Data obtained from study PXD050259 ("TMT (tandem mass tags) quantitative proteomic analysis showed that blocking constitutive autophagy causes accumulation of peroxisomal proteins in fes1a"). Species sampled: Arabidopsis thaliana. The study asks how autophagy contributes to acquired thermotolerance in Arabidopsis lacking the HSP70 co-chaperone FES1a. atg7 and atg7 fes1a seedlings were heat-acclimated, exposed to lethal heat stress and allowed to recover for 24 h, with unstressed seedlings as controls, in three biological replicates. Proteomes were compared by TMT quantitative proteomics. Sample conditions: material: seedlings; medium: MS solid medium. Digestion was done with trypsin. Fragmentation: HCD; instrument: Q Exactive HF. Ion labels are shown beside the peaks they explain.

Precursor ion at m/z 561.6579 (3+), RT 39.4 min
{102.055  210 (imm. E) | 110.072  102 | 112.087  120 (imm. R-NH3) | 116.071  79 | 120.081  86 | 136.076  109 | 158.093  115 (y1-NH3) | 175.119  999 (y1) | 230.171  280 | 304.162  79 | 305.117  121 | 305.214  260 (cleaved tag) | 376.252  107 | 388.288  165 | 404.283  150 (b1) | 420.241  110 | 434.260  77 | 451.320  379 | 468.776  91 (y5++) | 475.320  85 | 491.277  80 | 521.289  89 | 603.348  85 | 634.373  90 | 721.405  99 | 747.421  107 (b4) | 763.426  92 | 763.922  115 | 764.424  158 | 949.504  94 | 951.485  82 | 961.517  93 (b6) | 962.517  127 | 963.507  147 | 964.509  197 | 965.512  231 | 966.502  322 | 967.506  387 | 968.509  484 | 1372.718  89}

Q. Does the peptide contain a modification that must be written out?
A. Yes, the peptide is modified: a TMTpro tag on the N-terminus and a TMTpro tag on K7.

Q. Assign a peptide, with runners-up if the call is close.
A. [+304.2071]-VVEDVDK[+304.2071]DR
Estimated confidence: 98%

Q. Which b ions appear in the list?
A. b1, b4 and b6.

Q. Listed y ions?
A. y1 and y5.

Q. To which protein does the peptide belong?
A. Cullin-1 (CUL1, Q94AH6), residues 661 to 669; it is shared, with other genes numbering 7.

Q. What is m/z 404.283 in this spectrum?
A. The signal at m/z 404.283 is annotated b1: the first residue (V), charge 1+.